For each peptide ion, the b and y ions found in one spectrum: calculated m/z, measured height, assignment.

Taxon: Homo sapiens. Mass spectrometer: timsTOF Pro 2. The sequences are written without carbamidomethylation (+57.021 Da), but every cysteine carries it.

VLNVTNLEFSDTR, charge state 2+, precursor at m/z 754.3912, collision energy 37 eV
391.1936 999 y3 | 981.4636 971 y8 | 276.1666 738 y2 | 1082.5112 663 y9
625.2940 486 y5 | 426.2711 476 b4 | 527.3188 476 b5 | 867.4207 467 y7
1295.6227 448 y11 | 754.3366 411 y6 | 327.2027 392 b3 | 641.3617 392 b6
478.2256 364 y4 | 754.4457 345 b7 | 1333.6635 308 b12 | 1181.5797 93 y10

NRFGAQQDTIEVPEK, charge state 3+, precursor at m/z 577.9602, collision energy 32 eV
546.2783 999 b5 | 373.2082 610 y3 | 815.4509 519 y7 | 674.3369 480 b6
475.2412 396 b4 | 472.2766 383 y4 | 459.2148 357 b8^2+ | 802.3954 350 b7
930.4778 350 y8 | 714.4033 318 y6 | 1018.4701 240 b9 | 601.3192 182 y5

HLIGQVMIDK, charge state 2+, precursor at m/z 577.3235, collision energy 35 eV
903.4968 999 y8 | 251.1503 666 b2 | 549.3143 581 b5 | 648.3828 477 b6
375.2238 303 y3 | 1016.5809 298 y9 | 605.3327 293 y5 | 733.3913 293 y6
779.4233 288 b7 | 262.1397 263 y2 | 892.5073 263 b8 | 790.4128 204 y7
506.2643 134 y4 | 1007.5342 119 b9 | 364.2343 55 b3

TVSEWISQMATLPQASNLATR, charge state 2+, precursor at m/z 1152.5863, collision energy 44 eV
1171.6429 999 y11 | 957.5112 815 y9 | 276.1666 769 y2 | 1373.7206 758 y13
1070.5953 735 y10 | 1347.6613 689 b12 | 1643.8098 574 b15 | 1588.8112 562 y15
1234.5773 390 b11 | 417.1980 344 b4 | 1242.6801 344 y12 | 732.3999 333 y7
931.4520 333 b8 | 347.2037 321 y3 | 716.3614 253 b6 | 603.2773 241 b5
661.3628 230 y6 | 803.3934 126 b7 | 1062.4924 103 b9

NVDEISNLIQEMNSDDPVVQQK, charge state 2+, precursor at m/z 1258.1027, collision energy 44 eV
1015.5055 999 y9 | 698.4196 752 y6 | 403.2299 717 y3 | 502.2984 694 y4
275.1714 646 y2 | 1260.5889 576 y11 | 601.3668 458 y5 | 772.3472 400 b7
885.4312 247 b8 | 1389.6315 247 y12 | 1517.6901 106 y13

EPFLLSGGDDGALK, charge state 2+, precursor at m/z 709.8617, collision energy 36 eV
487.2551 999 b4 | 819.3843 878 y9 | 388.2554 768 y4 | 600.3392 680 b5
932.4683 680 y10 | 374.1711 670 b3 | 1045.5524 626 y11 | 675.3308 549 y7
732.3522 461 y8 | 1192.6208 384 y12

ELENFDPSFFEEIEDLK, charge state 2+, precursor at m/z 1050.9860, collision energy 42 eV
372.1765 999 b3 | 932.3996 762 b8 | 1353.6572 677 y11 | 845.3676 601 b7
1022.5041 550 y8 | 633.2878 542 b5 | 748.3148 542 b6 | 504.2664 500 y4
486.2195 491 b4 | 875.4357 466 y7 | 617.3505 415 y5 | 1079.4680 364 b9
1468.6842 296 y12 | 1615.7527 237 y13 | 1256.6045 76 y10

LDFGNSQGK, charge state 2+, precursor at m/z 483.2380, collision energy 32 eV
590.2892 999 y6 | 419.2249 786 y4 | 852.3846 669 y8 | 533.2678 630 y5
737.3577 621 y7

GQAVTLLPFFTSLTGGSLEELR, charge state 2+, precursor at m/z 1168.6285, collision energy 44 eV
683.4086 999 b7 | 356.1928 448 b4 | 570.3246 416 b6 | 257.1244 350 b3
457.2405 265 b5 | 927.5298 252 b9 | 417.2456 233 y3 | 1074.5983 211 b10
546.2882 202 y4 | 659.3723 202 y5 | 1262.6587 176 y12 | 1375.7620 158 b13
803.4258 148 y7 | 1161.6110 145 y11 | 1653.8483 132 y15 | 1074.5790 129 y10
1175.6459 117 b11 | 746.4043 95 y6 | 1262.6780 85 b12 | 780.4614 79 b8
288.2030 72 y2 | 860.4472 72 y8 | 961.4949 57 y9

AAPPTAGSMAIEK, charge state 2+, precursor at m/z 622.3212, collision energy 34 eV
907.4553 999 y9 | 806.4077 974 y8 | 509.2718 809 b6 | 1004.5081 708 y10
735.3705 607 y7 | 968.4870 506 b11 | 1101.5609 316 y11

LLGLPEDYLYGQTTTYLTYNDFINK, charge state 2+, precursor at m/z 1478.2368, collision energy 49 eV
913.4414 999 y7 | 1391.6842 695 y11 | 750.3781 609 y6 | 521.3082 466 y4
623.3763 400 b6 | 1362.6940 333 b12 | 1014.4891 276 y8 | 1177.6140 238 b10
738.4033 95 b7 | 1014.5506 86 b9

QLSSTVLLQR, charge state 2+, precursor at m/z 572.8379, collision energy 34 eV
242.1499 999 b2 | 729.4141 874 b7 | 816.4938 780 y7 | 729.4617 697 y6
416.2140 666 b4 | 628.4141 656 y5 | 329.1819 603 b3 | 970.5568 500 b9
1016.6099 500 y9 | 842.4982 479 b8 | 903.5258 385 y8 | 517.2617 343 b5
416.2616 270 y3 | 529.3456 208 y4

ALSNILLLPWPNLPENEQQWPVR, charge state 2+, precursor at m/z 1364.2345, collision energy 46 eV
838.5397 999 b8 | 725.4556 977 b7 | 1282.6174 803 y10 | 612.3715 500 b6
1395.7015 456 y11